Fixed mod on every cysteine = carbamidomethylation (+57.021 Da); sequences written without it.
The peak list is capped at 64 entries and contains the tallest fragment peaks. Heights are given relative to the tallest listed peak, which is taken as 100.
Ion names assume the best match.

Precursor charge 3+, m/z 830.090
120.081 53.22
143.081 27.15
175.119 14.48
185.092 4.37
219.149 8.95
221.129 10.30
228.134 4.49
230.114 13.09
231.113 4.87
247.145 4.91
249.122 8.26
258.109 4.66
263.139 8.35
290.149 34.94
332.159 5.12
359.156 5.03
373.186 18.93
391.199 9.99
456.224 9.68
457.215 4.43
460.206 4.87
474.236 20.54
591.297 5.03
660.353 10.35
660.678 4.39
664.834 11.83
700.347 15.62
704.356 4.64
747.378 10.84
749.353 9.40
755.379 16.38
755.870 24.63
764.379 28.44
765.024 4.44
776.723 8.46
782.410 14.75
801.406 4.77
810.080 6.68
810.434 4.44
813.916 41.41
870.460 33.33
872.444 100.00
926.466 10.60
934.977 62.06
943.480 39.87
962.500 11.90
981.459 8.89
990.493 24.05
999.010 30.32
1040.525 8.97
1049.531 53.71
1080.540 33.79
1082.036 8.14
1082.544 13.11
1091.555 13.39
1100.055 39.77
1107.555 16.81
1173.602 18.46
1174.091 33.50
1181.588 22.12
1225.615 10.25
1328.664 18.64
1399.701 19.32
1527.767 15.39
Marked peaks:
y1 +R	175.119
y6	704.356
y8 +PA	872.444
y9 +A	943.480
y10 +H	1080.540
y11 +T	1181.588
y11(2+)	591.297
y12 +F	1328.664
y12(2+)	664.834
y13 +A	1399.701
y13(2+)	700.347
y14 +Q	1527.767
y14(2+)	764.379
y15(2+) +V	813.916
y16(2+) +L	870.460
y17(2+) +E	934.977
y18(2+) +Q	999.010
y19(2+) +T	1049.531
y21(2+) +FT	1173.602
b1 +[+43.0058]-V	143.081
b2 +F	290.149
b3 +T	391.199
b6 +TQE	749.353
b20(2+)	1100.055
y9-NH3	926.466
y14-H2O(2+)	755.379
y14-NH3(2+)	755.870
y18-NH3(2+)	990.493
y19-H2O(2+)	1040.525
b3-H2O	373.186
b4-H2O	474.236
b20-NH3(2+)	1091.555
internal FT-CO	221.129
internal VQ	228.134
internal TQ	230.114
internal FT-H2O	231.113
internal FT	249.122
internal QE	258.109
internal TQE	359.156
internal AFTH	457.215
internal TTQE	460.206
Imm-F	120.081
Plausible peptides:
* [+43.0058]-VFTTQELVQAFTHAPATLEADR	near certain
Elemental formula: C110H170N30O36
Theoretical neutral mass: 2487.2394 Da
Share of listed intensity explained: 82%
Bond coverage: 17 of 21
Protein: Activator of 90 kDa heat shock protein ATPase homolog 1 (AHSA1, O95433)
Observed mass: 2487.248 Da
Order not shown by the fragments: P15-A16, T17-A20

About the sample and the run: organism=Homo sapiens. Recorded for this sample: run type: fraction series; strain: HEK293; material: cells; fraction: 05. The protease used was trypsin. Fragmented using HCD.